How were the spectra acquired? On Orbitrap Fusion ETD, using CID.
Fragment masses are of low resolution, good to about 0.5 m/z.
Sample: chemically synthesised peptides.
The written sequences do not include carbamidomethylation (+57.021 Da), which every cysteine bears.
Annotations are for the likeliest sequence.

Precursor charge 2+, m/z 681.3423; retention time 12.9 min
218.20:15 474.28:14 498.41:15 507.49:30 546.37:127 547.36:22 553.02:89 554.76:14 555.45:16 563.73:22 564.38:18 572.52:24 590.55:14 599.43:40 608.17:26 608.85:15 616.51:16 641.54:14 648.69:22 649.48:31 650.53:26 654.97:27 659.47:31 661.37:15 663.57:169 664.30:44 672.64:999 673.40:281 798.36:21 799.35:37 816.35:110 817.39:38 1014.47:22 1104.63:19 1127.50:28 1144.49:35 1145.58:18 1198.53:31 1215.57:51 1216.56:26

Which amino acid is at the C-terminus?
Lysine (K).

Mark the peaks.
218.20 → y2
546.37 → y6
547.36 → y6 isotope
553.02 → y11^2
672.64 → prec-18^2
798.36 → b7-18
799.35 → b7-17
816.35 → b7
817.39 → b7 isotope
1014.47 → b10-17
1127.50 → b11-17
1144.49 → b11
1145.58 → b11 isotope
1198.53 → b12-17

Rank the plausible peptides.
1. QETGREDGGTLAK (99%)

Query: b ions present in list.
b7 and b11.